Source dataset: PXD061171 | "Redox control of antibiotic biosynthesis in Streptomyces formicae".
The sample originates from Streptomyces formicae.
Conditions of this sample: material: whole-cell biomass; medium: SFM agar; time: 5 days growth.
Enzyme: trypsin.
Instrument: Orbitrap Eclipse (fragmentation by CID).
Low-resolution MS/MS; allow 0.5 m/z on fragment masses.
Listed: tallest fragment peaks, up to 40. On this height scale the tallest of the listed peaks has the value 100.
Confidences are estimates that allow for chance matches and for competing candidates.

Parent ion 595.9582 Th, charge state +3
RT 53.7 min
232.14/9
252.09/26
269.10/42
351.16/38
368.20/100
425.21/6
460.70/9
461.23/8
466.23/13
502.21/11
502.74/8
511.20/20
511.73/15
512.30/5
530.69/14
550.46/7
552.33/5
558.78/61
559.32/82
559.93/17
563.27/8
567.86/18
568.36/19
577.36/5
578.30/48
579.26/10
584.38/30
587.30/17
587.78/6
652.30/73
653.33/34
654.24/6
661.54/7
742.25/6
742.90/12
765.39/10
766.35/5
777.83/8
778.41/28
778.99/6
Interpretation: (+304.21)-DAQDDATLGEYAGR (confidence 0.90)
Mods: a TMTpro tag on the N-terminus
Calculated mass: 1784.8502 Da
Intensity explained: 38%
Backbone bonds with an ion: 6 of 13
Protein match: Transcription termination/antitermination protein NusA (nusA, A0A291QH72)
Residues: 100-113
Neutral mass: 1784.853 Da
Ions assigned: {"y2": 232.14, "y4": 466.23, "b7-H2O 2+": 502.21, "b7 2+": 511.20, "b8-H2O 2+": 558.78, "b8 2+": 567.86, "y5-H2O": 577.36, "y11 2+": 584.38, "b9-H2O 2+": 587.30, "y6": 652.30, "y6 isotope": 653.33, "b11 2+": 742.25, "y7": 765.39, "y7 isotope": 766.35, "b12 2+": 777.83}